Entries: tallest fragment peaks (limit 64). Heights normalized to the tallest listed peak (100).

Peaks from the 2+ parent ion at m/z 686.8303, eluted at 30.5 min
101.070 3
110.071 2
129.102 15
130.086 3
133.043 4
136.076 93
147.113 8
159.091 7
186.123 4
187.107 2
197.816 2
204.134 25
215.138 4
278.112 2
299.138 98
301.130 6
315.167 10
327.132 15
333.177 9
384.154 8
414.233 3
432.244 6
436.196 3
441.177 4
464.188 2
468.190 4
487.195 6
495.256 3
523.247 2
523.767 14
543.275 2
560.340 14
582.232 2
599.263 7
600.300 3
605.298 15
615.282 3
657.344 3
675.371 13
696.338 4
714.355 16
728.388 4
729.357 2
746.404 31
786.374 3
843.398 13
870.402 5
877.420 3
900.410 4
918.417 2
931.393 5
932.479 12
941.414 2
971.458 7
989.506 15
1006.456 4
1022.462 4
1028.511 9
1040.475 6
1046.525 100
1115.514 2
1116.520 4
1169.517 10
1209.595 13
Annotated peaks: 147.11 is y1, 204.13 is y2, 333.18 is y3, 432.24 is y4, 560.34 is y5, 675.37 is y6, 746.40 is y7, 932.48 is y8, 989.51 is y9, 495.26 is y9++, 1046.53 is y10, 523.77 is y10++, 1209.60 is y11, 605.30 is y11++, 327.13 is b2, 384.15 is b3, 441.18 is b4, 941.41 is b8, 1040.48 is b9, 1169.52 is b10, 129.10 is y1-H2O, 130.09 is y1-NH3, 186.12 is y2-H2O, 187.11 is y2-NH3, 315.17 is y3-H2O, 414.23 is y4-H2O, 728.39 is y7-H2O, 1028.51 is y10-H2O, 299.14 is a2, 278.11 is internal YGG, 301.13 is internal GGW, 136.08 is imm Y, 159.09 is imm W
ID: YYGGWADKVEGK (confidence 99%)
Chemical formula: C64H89N15O19 | Theoretical neutral mass: 1371.6459 Da | Matched intensity: 82% | Cleavages seen: 11 of 11 | From protein: Aldehyde dehydrogenase (SMACR_08869, A0A8S8ZEQ2) | Location: 129-140 | Precursor neutral mass: 1371.646 Da

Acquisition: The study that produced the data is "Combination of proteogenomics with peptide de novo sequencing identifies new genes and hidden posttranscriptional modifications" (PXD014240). Biological source: Sordaria macrospora. Recorded for this sample: strain: R19027 (wild type); genotype: wild type; genome: PRJNA391581; material: mycelium; time: 7 days; medium: BMM liquid medium; method: trypsin digestion, pH 8. The sample was digested using trypsin.